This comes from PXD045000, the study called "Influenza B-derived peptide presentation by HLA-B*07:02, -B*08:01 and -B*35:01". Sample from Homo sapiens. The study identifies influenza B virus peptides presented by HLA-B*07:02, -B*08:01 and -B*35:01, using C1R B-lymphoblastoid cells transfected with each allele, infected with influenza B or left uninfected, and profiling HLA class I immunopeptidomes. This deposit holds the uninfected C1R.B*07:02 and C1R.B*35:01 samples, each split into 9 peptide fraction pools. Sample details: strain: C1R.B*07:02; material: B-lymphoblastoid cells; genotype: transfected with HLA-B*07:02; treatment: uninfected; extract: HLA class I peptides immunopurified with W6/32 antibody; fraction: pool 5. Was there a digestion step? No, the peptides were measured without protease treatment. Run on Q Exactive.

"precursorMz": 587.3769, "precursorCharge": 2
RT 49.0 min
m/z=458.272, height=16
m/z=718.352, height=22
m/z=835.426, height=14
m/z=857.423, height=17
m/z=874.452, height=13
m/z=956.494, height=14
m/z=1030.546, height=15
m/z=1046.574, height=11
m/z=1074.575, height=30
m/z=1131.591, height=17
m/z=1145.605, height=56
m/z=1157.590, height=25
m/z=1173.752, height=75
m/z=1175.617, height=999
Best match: RFDLLKRIL
Probability correct: 0.60
Other possibilities: other (0.40)
What each peak is: 1173.752 [precursor]